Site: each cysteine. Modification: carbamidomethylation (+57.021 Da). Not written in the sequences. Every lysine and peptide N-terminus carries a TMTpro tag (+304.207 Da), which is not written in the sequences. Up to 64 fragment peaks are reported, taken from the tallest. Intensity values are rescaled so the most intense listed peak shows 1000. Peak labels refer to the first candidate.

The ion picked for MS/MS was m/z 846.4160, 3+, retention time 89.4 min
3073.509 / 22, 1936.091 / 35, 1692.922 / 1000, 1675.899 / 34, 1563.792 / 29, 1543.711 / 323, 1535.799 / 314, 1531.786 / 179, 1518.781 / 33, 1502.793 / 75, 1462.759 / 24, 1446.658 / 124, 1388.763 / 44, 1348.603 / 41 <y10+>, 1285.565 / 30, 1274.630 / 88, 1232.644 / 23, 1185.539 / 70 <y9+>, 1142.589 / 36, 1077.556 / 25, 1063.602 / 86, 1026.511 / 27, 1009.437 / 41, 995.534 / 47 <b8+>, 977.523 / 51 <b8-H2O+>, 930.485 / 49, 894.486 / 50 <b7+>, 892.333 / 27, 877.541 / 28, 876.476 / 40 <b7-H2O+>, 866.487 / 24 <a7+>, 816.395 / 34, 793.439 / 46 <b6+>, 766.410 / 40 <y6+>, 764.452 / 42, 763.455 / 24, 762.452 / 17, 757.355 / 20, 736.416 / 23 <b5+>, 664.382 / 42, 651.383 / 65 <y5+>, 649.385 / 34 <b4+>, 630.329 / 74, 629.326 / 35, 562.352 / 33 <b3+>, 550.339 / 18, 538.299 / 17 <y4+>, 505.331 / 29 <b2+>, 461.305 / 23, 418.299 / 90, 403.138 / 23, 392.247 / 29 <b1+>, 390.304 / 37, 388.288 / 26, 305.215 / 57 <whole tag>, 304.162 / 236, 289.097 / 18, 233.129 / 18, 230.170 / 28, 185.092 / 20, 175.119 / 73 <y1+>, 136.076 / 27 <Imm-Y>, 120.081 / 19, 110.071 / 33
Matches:
1. SIGSSGTTPPYCCVDLYSLR - 99%
Matched intensity: 18% | Bonds covered: 14 of 19 | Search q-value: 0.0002 | Precursor neutral mass: 2536.226 Da

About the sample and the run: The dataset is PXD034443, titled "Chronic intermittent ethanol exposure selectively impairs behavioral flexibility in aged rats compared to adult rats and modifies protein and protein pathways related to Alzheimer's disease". The sample analysed here came from Rattus norvegicus. Recorded for this sample: material: hippocampus; time: young adult (8 weeks old at start); tmt mix: ethanol gavage and water gavage rats; fraction: 3. The protein sample was treated with trypsin for digestion. Note that the instrument was Q Exactive HF.